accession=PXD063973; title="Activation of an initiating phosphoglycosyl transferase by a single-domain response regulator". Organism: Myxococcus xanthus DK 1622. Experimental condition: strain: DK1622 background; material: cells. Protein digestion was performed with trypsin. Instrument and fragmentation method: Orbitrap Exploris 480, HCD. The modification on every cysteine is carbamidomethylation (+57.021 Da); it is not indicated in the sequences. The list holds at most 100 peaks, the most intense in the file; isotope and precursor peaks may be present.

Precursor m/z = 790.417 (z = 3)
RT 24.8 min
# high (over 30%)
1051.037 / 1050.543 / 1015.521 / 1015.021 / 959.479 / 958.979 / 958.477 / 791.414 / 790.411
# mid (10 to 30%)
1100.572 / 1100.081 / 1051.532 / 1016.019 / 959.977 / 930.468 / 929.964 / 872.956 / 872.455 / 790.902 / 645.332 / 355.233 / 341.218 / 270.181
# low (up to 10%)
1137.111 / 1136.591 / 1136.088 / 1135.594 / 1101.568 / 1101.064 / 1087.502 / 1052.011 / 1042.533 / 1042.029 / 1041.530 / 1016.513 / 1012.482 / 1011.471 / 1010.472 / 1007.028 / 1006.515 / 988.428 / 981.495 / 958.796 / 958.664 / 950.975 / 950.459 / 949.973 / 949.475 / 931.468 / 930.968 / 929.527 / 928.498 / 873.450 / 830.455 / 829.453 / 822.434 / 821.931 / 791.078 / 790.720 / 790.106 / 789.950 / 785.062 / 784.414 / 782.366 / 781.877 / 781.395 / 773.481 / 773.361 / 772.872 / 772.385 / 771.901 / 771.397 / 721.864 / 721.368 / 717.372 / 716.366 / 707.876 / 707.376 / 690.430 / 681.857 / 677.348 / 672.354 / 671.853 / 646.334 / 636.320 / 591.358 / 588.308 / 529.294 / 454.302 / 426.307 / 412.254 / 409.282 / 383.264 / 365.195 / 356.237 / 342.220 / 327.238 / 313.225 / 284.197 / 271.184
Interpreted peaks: 958.477 is y18^2+ | 958.979 is y18^2+ iso1 | 1050.543 is y20^2+ | 1015.521 is y19^2+ iso1 | 1051.037 is y20^2+ iso1 | 1015.021 is y19^2+ | 959.479 is y18^2+ iso2 | 1051.532 is y20^2+ iso2 | 1016.019 is y19^2+ iso2 | 270.181 is b3 | 355.233 is internal-AVAL | 341.218 is b4 | 872.956 is y16^2+ iso1 | 872.455 is y16^2+ | 1100.081 is y21^2+ | 930.468 is y17^2+ iso1 | 929.964 is y17^2+ | 959.977 is y18^2+ iso3 | 645.332 is y6 | 716.366 is y7 | 930.968 is y17^2+ iso2 | 873.450 is y16^2+ iso2 | 829.453 is y8 | 1016.513 is y19^2+ iso3 | 454.302 is b5 | 284.197 is internal-VAL | 821.931 is y15^2+ | 1136.088 is y22^2+ iso1 | 426.307 is a5 | 1135.594 is y22^2+ | 707.376 is y13^2+ | 822.434 is y15^2+ iso1 | 313.225 is a4 | 1136.591 is y22^2+ iso2 | 949.475 is y18-H2O^2+ | 271.184 is b3 iso1 | 646.334 is y6 iso1 | 717.372 is y7 iso1 | 949.973 is y18-H2O^2+ iso1 | 342.220 is b4 iso1 | 671.853 is y12^2+ | 356.237 is internal-AVAL iso1 | 1042.533 is y20-H2O^2+ iso2 | 830.455 is y8 iso1 | 784.414 is p-H2O^3+ | 721.368 is b14^2+ | 931.468 is y17^2+ iso3 | 771.901 is y14^2+ iso1 | 1042.029 is y20-H2O^2+ iso1 | 672.354 is y12^2+ iso1 | 771.397 is y14^2+ | 721.864 is b14^2+ iso1 | 1041.530 is y20-H2O^2+ | 529.294 is y10^2+ | 1006.515 is y19-NH3^2+ | 588.308 is y5 | 707.876 is y13^2+ iso1
First choice: VAVALGDTTQAREEVLAGNAIDR (prob. 99%)
Intensity explained: 75%; Bond coverage: 17 of 22; Protein: Alcohol dehydrogenase, iron-containing (MXAN_5629, Q1D0Q5); Residues: 315-337; Measured neutral mass: 2368.229 Da; Order taken from the database: R12-E13, N19-R23